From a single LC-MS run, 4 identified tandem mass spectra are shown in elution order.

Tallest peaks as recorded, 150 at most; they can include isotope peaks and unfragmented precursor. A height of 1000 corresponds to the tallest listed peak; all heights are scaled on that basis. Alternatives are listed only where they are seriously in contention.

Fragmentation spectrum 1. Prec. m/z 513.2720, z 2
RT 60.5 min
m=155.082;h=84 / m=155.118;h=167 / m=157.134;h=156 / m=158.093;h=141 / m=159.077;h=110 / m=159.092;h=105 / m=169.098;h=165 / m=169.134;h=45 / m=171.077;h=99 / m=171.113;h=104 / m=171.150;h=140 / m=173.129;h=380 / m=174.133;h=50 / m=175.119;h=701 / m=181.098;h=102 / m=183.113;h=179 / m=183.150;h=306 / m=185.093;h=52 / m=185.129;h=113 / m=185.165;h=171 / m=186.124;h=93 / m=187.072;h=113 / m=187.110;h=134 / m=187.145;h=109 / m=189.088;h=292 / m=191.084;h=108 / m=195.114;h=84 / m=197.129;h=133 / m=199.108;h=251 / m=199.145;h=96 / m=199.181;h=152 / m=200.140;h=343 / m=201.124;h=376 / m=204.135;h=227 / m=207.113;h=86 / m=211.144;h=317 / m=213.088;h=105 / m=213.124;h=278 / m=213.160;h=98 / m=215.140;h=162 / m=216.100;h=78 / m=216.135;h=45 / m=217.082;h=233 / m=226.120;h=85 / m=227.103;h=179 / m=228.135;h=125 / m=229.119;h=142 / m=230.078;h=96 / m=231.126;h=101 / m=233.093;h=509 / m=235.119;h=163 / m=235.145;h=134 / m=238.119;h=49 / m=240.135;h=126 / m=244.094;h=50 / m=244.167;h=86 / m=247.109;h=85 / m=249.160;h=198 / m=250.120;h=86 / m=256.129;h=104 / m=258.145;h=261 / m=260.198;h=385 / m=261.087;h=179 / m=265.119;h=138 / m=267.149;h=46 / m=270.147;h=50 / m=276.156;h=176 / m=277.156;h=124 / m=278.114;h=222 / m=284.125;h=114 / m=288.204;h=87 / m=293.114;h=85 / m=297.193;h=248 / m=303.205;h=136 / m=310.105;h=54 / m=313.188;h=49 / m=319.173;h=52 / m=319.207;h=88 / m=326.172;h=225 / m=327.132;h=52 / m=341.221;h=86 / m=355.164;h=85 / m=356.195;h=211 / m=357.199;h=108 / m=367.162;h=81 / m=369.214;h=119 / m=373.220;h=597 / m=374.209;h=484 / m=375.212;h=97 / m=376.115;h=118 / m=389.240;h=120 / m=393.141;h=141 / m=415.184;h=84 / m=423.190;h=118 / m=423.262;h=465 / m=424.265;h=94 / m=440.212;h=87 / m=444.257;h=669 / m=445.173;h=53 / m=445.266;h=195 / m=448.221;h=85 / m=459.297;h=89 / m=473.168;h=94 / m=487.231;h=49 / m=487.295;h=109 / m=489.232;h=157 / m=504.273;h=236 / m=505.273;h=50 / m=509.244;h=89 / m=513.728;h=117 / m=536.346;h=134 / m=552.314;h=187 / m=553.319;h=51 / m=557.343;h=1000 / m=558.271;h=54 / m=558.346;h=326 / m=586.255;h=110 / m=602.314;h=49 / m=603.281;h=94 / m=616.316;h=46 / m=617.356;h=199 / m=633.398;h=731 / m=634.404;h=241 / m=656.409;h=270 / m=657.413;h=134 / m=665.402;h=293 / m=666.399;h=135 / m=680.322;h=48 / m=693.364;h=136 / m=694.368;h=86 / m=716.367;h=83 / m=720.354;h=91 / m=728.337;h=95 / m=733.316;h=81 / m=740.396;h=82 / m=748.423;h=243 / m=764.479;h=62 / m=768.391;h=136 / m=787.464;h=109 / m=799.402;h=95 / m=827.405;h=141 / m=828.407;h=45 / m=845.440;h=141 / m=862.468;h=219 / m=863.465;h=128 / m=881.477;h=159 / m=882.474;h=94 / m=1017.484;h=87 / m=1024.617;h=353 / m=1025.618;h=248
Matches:
1) YNDPLYIK (99%)
Molecular formula: C49H72N10O14
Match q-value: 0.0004
Assigned peaks: 633.398 is y5, 423.262 is y3, 260.198 is y2, 748.423 is y6, 634.404 is y5 iso1, 278.114 is b2, 862.468 is y7, 261.087 is b2-NH3, 393.141 is b3, 845.440 is y7-NH3, 536.346 is y4, 863.465 is y7 iso1, 376.115 is b3-NH3, 586.255 is b5-NH3, 424.265 is y3 iso1, 603.281 is b5, 473.168 is b4-NH3, 250.120 is a2

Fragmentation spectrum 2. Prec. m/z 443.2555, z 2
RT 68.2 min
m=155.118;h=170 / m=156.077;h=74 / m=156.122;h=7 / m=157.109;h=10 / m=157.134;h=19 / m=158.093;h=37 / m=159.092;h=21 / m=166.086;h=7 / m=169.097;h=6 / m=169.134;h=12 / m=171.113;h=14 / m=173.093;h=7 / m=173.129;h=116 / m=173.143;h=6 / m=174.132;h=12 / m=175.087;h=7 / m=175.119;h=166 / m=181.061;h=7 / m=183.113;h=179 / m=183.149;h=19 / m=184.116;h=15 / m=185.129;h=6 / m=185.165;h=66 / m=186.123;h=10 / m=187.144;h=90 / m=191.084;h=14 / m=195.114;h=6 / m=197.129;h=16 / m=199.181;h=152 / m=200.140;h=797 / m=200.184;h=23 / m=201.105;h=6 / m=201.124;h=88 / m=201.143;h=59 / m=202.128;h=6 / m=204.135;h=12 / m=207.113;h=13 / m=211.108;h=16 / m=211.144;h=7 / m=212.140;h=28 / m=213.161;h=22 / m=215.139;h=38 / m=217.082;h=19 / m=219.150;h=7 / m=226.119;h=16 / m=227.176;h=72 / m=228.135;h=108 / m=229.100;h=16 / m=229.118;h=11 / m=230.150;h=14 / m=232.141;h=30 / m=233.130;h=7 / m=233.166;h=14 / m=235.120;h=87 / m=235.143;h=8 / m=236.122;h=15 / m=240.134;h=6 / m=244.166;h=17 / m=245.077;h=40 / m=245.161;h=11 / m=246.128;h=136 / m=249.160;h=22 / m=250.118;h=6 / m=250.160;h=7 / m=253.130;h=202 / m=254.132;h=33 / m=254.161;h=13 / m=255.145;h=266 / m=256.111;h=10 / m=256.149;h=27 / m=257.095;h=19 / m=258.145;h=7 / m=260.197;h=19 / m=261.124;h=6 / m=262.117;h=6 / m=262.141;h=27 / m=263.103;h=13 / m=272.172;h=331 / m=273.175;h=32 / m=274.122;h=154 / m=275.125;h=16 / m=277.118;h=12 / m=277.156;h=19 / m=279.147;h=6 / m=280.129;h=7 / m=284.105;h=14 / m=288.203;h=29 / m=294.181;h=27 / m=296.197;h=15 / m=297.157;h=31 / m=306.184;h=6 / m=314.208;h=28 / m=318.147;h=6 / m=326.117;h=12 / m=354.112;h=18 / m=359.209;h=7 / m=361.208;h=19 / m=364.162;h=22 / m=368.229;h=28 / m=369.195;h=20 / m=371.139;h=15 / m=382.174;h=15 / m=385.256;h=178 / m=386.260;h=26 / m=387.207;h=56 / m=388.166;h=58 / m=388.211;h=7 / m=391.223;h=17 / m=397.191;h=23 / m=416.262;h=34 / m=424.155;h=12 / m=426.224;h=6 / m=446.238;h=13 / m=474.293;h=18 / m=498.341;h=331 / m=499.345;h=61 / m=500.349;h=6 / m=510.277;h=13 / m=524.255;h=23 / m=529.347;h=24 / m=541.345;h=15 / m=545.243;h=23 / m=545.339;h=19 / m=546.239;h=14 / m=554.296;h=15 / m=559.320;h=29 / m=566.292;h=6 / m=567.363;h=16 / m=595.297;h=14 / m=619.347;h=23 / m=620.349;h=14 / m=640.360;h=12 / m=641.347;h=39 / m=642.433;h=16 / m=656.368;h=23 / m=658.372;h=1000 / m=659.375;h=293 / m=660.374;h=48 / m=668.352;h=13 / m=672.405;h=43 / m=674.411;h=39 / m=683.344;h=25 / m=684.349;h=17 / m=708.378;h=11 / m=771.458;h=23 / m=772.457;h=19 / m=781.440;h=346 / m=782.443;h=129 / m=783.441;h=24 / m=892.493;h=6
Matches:
1) NIC[Carbamidomethyl]LIPR (99%)
Molecular formula: C38H68N12O10S
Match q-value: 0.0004
Assigned peaks: 658.372 is y5, 200.140 is a2, 272.172 is y2, 498.341 is y4, 659.375 is y5 iso1, 255.145 is y2-NH3, 385.256 is y3, 175.119 is y1, 274.122 is internal-IC[Carbamidomethyl], 199.181 is internal-LI-CO, 246.128 is internal-IC[Carbamidomethyl]-CO, 228.135 is b2, 227.176 is internal-LI, 499.345 is y4 iso1, 388.166 is b3, 387.207 is internal-IC[Carbamidomethyl]L, 660.374 is y5 iso2, 641.347 is y5-NH3, 158.093 is y1-NH3, 273.175 is y2 iso1, 368.229 is y3-NH3, 256.149 is y2-NH3 iso1, 386.260 is y3 iso1, 771.458 is y6, 200.184 is internal-LI-CO iso1, 183.149 is internal-IP-CO, 772.457 is y6 iso1, 275.125 is internal-IC[Carbamidomethyl] iso1, 211.108 is b2-NH3, 371.139 is b3-NH3, 254.161 is y2-H2O, 157.109 is y1-H2O, 211.144 is internal-IP, 388.211 is internal-IC[Carbamidomethyl]L iso1, 500.349 is y4 iso2

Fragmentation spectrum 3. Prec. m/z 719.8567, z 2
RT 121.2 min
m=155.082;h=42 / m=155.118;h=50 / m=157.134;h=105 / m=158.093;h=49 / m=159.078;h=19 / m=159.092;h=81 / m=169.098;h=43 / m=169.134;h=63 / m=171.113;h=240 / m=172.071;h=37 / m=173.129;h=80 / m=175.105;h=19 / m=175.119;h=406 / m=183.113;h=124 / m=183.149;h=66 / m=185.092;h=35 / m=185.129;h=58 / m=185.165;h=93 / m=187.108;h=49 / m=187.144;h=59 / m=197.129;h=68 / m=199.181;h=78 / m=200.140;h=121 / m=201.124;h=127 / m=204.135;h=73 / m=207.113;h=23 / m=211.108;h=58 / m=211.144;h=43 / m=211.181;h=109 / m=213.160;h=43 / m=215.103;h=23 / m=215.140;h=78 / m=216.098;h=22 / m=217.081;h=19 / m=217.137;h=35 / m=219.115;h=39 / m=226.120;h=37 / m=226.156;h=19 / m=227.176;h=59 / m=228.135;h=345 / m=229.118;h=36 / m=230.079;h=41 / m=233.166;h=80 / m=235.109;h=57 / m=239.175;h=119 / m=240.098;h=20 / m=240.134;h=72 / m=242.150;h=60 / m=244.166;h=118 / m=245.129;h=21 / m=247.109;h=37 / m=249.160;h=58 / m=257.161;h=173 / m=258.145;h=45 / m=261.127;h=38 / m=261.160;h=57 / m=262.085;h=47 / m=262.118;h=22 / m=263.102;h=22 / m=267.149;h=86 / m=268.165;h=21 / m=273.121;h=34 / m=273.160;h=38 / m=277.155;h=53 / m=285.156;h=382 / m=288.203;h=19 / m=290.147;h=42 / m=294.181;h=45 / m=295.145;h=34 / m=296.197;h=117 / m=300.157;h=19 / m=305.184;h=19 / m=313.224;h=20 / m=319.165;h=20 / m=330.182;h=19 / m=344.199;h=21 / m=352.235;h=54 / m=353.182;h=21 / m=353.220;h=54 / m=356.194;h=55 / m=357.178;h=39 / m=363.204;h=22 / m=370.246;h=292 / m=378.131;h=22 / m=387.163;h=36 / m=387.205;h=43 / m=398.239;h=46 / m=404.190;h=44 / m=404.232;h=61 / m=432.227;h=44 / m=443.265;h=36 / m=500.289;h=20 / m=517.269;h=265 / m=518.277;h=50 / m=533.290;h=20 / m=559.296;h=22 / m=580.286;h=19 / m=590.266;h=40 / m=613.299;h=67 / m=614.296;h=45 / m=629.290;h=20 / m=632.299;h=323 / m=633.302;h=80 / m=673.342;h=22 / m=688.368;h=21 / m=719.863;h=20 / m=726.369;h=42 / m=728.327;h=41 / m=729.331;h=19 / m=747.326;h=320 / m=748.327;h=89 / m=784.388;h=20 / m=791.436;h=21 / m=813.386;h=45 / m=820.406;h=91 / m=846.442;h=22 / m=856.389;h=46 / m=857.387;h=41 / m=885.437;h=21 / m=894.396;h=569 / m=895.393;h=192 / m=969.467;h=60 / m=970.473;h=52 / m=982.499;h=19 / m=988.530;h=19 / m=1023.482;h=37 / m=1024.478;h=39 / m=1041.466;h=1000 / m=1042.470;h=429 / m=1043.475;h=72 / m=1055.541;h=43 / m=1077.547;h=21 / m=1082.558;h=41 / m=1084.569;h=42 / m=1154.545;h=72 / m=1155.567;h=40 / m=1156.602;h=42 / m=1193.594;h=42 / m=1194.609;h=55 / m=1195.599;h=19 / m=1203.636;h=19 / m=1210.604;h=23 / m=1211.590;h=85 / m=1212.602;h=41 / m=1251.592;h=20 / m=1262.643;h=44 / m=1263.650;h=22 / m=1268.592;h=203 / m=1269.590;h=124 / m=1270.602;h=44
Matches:
1) GLGGIFFDDLNDR (99%)
Molecular formula: C64H95N17O21
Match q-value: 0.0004
Assigned peaks: 1041.466 is y8, 894.396 is y7, 1042.470 is y8 iso1, 175.119 is y1, 285.156 is b4, 228.135 is b3, 632.299 is y5, 747.326 is y6, 370.246 is a5, 517.269 is y4, 171.113 is b2, 1268.592 is y11, 895.393 is y7 iso1, 257.161 is a4, 201.124 is internal-DL-CO, 1269.590 is y11 iso1, 200.140 is a3, 748.327 is y6 iso1, 267.149 is b4-H2O, 233.166 is internal-IF-CO, 633.302 is y5 iso1, 1043.475 is y8 iso2, 1154.545 is y9, 235.109 is internal-FD-CO, 261.160 is internal-IF, 518.277 is y4 iso1, 158.093 is y1-NH3, 398.239 is b5, 1270.602 is y11 iso2, 404.190 is y3, 290.147 is y2, 230.079 is internal-ND, 229.118 is internal-DL, 387.163 is y3-NH3, 295.145 is internal-FF, 273.121 is y2-NH3, 378.131 is internal-FDD, 263.102 is internal-FD

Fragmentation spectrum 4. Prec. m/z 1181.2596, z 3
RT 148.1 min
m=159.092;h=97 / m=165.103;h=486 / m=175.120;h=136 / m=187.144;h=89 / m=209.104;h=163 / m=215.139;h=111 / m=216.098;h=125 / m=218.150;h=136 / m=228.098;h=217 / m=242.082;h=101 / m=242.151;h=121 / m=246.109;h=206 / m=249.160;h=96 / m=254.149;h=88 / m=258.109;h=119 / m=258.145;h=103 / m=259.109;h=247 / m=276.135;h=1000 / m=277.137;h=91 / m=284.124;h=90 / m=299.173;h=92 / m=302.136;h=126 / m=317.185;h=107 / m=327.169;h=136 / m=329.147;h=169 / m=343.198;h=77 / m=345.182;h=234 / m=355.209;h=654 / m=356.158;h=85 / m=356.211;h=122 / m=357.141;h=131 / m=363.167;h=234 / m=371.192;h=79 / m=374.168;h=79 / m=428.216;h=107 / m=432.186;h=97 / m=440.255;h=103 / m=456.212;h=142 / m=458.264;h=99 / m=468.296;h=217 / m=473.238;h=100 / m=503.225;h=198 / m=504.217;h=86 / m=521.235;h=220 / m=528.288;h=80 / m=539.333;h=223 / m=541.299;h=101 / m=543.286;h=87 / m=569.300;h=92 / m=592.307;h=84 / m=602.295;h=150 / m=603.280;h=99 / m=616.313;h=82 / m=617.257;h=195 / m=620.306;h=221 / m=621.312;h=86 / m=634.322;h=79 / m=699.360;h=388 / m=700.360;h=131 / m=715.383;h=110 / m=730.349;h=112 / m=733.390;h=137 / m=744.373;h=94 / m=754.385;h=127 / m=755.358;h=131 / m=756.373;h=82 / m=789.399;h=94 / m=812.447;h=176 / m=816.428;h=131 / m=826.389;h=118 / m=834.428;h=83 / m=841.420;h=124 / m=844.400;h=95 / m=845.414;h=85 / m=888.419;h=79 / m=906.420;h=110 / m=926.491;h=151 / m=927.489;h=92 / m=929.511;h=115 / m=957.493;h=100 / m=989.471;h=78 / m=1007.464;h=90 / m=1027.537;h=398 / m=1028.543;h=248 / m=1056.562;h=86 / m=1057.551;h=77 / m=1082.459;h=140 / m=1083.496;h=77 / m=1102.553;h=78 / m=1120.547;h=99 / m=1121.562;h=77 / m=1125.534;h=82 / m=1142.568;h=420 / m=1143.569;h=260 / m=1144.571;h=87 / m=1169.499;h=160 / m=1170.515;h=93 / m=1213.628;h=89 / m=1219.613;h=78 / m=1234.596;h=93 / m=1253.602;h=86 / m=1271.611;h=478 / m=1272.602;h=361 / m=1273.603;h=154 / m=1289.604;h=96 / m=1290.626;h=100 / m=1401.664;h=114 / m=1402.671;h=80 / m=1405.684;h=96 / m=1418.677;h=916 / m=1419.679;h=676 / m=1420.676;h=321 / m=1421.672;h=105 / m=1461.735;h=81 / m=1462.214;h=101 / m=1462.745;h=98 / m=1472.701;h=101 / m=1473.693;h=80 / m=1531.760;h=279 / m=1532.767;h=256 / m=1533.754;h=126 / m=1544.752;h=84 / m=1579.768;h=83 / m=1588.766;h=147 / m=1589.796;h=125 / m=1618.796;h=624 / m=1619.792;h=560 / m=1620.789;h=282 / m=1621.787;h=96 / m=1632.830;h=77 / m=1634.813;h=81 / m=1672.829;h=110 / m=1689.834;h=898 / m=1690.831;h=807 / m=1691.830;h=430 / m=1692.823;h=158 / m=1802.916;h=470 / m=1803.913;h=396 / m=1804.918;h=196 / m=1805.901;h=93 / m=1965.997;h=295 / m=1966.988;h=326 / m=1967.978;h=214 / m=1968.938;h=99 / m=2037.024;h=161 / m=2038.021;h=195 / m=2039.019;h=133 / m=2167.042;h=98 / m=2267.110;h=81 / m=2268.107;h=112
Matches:
1) FQTSAIMALQEASEAYLVGLFEDTNLC[Carbamidomethyl]AIHAK (90%)
Molecular formula: C157H245N39O50S2
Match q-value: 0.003
Assigned peaks: 276.135 is b2, 1418.677 is y12, 1419.679 is y12 iso1, 355.209 is y3, 1271.611 is y11, 1142.568 is y10, 1027.537 is y9, 699.360 is y6, 1420.676 is y12 iso2, 1531.760 is y13, 1143.569 is y10 iso1, 1532.767 is y13 iso1, 1028.543 is y9 iso1, 259.109 is b2-NH3, 539.333 is y5, 468.296 is y4, 812.447 is y7, 329.147 is internal-QEA, 926.491 is y8, 1588.766 is y14, 218.150 is y2, 700.360 is y6 iso1, 356.211 is y3 iso1, 1401.664 is y12-NH3, 1421.672 is y12 iso3, 927.489 is y8 iso1, 277.137 is b2 iso1, 1144.571 is y10 iso2, 1253.602 is y11-H2O, 1125.534 is y10-NH3, 1402.671 is y12-NH3 iso1, 371.192 is internal-LQE

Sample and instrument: Enzymatic digestion was performed using trypsin. Acquisition instrument: Q Exactive.